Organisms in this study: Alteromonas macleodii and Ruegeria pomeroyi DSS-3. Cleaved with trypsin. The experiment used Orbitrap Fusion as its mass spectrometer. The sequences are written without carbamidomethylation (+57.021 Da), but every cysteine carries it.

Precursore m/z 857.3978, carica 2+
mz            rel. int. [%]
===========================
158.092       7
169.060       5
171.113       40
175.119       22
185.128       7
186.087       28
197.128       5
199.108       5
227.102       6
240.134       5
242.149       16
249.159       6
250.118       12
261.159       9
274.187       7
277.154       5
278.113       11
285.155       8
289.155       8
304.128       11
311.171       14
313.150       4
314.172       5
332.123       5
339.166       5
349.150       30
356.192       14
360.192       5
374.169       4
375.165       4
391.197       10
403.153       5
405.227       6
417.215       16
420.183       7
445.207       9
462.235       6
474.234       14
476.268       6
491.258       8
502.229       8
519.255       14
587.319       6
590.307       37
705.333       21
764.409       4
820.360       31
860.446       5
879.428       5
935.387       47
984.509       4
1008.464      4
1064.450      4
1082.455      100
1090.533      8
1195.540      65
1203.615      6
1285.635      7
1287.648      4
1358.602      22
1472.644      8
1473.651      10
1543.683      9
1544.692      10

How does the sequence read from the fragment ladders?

The precursor appears at m/z 857.3978 with charge 2+; its neutral mass is 1712.781 Da.

y ions, from the C-terminus, starting at water plus a proton (19.018):
y1 175.119: +156.101 = R
y2 274.187: +99.068 = V
y3 405.227: +131.040 = M
y4 476.268: +71.041 = A
y5 590.307: +114.039 = N
y6 705.333: +115.026 = D
y7 820.360: +115.027 = D
y8 935.387: +115.027 = D
y9 1082.455: +147.068 = F
y10 1195.540: +113.085 = L/I
y11 1358.602: +163.062 = Y
y12 1472.644: +114.042 = N
y13 1543.683: +71.039 = A
From the end of the y ladder to the whole peptide (MH+): 170.11 = possibly A + V, or G + L/I (order not shown)

b ladder, read from the N-terminal end, beginning with a proton (1.007):
b2 171.113: +170.106 = possibly A + V, or G + L/I (order not shown)
b3 242.149: +71.036 = A
b4 356.192: +114.043 = N
b5 519.255: +163.063 = Y

That gives {170.106}ANYLFDDDNAMVR; these steps do not settle the rest. Leu and Ile weigh the same, so both are written L.

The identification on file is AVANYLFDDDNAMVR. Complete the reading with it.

170.106: AV, 170.106 by calculation
The whole peptide comes to 1712.783 Da, against 1712.781 measured.

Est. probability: 0.99
Marked peaks: y1 at 175.12, y2 at 274.19, y3 at 405.23, y4 at 476.27, y5 at 590.31, y6 at 705.33, y7 at 820.36, y8 at 935.39, y9 at 1082.46, y10 at 1195.54, y11 at 1358.60, y12 at 1472.64, y13 at 1543.68, b2 at 171.11, b3 at 242.15, b4 at 356.19, b5 at 519.26, y1-NH3 at 158.09, y9-H2O at 1064.45, b4-NH3 at 339.17, b5-NH3 at 502.23, a5 at 491.26, int(AN) at 186.09, int(YL-CO) at 249.16, int(NY-CO) at 250.12, int(LF) at 261.16, int(YL) at 277.15, int(NY) at 278.11, int(VAN) at 285.16, int(ANY) at 349.15, int(NYL) at 391.20, int(ANYL) at 462.24, y12 M+1 at 1473.65, y13 M+1 at 1544.69